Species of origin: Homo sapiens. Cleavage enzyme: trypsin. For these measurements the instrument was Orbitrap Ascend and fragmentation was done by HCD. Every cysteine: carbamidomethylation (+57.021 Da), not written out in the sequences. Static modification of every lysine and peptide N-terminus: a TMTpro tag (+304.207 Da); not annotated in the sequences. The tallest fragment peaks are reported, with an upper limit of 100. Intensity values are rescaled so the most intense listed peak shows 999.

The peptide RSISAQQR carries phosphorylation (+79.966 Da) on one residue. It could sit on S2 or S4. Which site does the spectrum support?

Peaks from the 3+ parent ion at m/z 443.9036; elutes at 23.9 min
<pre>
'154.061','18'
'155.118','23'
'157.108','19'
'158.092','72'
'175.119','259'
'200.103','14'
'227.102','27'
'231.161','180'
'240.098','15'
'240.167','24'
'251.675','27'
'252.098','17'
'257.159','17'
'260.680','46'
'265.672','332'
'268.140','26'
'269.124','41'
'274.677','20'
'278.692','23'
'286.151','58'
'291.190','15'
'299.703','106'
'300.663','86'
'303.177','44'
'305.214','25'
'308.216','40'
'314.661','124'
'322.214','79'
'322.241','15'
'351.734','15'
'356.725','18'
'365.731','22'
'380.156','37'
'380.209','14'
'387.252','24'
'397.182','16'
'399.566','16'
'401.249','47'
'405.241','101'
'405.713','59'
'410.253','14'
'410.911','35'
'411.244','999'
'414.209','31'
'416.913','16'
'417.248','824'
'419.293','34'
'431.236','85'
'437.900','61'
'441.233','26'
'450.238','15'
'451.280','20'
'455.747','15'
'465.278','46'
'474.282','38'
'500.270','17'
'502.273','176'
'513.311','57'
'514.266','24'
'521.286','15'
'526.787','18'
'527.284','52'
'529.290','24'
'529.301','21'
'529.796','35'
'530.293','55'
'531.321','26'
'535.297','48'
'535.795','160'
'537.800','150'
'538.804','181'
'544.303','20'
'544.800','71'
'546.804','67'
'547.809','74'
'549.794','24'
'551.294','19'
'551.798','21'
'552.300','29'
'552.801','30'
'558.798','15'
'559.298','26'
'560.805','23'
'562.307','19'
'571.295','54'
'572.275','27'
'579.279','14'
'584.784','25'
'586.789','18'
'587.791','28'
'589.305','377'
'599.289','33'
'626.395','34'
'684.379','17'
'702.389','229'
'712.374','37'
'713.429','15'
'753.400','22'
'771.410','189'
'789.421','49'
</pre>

S2 is the site: RS[Phospho]ISAQQR. For b2++ at 314.661, y5 at 589.305 and y6 at 702.389, S2 gives a match and placement on S4 gives none.

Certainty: 0.99
Peak identities:
parent-H3PO4+++: 411.244
y5: 589.305
b2-H3PO4++: 265.672
y1: 175.119
y6: 702.389
y7-H3PO4: 771.410
b1++: 231.161
y4: 502.273
b2++: 314.661
y3: 431.236
b3-H3PO4++: 322.214
y1-NH3: 158.092
parent-H2O+++: 437.900
b4-H2O++: 405.713
y2-NH3: 286.151
y5-H2O: 571.295
b5-H3PO4++: 401.249
b6-H3PO4++: 465.278
y2: 303.177
y3-NH3: 414.209
y5-NH3: 572.275
b5-H2O++: 441.233
tag ion: 305.214
b6++: 514.266
b4-H3PO4++: 365.731
y1-H2O: 157.108
y6-H2O: 684.379
b5++: 450.238
internal AQ: 200.103